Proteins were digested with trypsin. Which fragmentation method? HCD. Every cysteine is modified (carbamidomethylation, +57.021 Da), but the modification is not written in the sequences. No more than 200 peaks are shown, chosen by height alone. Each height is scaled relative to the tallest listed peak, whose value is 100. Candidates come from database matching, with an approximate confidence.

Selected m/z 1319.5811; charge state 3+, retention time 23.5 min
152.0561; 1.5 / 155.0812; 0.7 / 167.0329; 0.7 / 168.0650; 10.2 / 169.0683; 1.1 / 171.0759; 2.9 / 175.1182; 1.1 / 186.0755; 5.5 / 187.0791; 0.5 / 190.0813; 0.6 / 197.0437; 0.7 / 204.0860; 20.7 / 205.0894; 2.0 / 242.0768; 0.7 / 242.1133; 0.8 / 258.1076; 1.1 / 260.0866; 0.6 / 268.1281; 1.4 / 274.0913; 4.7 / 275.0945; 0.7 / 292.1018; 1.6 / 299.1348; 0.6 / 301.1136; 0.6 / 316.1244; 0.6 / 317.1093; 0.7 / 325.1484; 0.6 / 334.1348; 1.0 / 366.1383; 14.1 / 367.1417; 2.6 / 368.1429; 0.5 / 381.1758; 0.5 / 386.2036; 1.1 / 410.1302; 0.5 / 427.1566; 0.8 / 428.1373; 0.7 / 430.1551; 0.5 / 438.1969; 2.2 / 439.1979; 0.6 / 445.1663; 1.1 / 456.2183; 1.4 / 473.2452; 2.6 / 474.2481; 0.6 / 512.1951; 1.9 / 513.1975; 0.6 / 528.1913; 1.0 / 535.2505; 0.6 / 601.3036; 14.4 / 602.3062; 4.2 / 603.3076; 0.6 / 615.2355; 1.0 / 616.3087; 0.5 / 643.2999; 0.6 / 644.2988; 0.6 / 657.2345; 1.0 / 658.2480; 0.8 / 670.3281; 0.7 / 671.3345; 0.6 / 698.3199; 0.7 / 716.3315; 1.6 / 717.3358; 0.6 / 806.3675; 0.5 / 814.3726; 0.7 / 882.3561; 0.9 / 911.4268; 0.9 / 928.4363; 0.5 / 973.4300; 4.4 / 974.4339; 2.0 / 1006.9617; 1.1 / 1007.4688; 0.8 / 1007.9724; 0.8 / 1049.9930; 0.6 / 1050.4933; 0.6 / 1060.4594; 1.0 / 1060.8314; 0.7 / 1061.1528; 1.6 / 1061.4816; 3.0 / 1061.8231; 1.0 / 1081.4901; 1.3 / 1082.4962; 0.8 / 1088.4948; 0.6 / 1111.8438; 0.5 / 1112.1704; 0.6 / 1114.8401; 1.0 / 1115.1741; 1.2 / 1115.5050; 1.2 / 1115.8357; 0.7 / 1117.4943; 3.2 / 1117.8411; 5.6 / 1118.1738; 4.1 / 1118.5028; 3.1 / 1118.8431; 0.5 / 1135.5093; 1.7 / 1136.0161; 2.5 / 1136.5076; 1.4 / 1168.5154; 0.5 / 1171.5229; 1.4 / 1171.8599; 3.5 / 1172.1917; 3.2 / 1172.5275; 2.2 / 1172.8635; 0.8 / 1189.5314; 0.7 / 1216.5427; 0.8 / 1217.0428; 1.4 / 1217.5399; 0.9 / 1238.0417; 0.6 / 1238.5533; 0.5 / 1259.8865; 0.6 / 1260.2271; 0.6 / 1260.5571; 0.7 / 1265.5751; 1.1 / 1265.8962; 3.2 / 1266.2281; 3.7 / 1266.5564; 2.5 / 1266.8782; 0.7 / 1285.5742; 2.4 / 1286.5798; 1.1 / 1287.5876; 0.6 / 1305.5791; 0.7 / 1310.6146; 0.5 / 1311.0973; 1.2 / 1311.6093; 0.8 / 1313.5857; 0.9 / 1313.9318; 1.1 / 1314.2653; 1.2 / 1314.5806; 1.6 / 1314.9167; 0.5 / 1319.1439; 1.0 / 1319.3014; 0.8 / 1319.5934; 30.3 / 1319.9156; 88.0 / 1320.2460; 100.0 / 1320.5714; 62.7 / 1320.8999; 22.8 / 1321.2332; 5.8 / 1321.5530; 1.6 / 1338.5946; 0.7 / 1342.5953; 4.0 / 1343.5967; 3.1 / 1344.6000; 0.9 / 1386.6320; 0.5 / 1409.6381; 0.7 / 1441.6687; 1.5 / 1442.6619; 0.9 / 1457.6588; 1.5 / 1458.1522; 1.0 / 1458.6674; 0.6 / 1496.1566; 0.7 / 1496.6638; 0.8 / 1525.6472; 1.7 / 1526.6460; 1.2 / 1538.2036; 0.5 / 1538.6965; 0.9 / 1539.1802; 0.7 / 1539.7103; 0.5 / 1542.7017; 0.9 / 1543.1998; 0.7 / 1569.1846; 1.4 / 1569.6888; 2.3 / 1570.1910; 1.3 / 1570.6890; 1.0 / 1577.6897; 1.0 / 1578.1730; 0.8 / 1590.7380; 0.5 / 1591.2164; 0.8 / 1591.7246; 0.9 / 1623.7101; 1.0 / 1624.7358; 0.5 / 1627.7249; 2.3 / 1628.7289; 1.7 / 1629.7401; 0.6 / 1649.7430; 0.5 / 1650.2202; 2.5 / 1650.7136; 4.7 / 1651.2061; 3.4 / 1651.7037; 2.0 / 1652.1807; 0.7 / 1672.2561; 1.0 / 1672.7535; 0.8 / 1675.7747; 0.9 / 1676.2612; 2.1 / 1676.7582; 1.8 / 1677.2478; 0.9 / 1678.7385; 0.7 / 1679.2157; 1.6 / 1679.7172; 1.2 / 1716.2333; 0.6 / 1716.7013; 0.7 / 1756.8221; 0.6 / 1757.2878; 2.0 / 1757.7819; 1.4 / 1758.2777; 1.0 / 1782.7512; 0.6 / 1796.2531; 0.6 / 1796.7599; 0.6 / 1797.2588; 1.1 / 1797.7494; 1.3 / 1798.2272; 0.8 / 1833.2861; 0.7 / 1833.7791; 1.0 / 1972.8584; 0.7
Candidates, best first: no peptide assigned